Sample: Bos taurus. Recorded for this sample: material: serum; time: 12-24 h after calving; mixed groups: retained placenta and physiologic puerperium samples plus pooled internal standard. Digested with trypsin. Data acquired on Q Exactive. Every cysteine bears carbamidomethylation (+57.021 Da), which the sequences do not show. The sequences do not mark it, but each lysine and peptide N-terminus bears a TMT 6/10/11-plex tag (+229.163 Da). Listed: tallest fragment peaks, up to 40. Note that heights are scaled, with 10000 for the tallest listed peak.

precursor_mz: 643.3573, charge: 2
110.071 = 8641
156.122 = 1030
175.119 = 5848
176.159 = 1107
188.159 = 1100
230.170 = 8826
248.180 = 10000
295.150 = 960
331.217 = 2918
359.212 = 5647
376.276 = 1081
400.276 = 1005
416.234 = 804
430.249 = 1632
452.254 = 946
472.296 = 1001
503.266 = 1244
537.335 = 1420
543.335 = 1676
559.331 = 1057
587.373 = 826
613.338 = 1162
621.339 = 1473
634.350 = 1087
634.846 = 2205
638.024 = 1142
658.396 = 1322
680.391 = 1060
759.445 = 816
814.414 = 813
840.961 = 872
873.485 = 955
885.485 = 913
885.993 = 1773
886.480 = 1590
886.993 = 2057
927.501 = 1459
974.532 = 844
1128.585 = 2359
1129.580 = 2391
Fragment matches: 110.071 imm H, 175.119 y1, 230.170 whole tag, 295.150 y2-17, 331.217 a1, 359.212 b1, 472.296 b2, 559.331 b3, 634.350 parent-18^2, 634.846 parent-17^2, 658.396 b4, 759.445 b5, 814.414 y7, 873.485 b6, 927.501 y8, 974.532 b7
What it could be:
  EISVTNTHR - 0.99
Modifications: only the fixed ones | Chemical formula: C51[13C]4H93N16[15N]O18 | Backbone bonds with an ion: 8 of 8 | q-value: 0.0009 | Order not shown by the fragments: none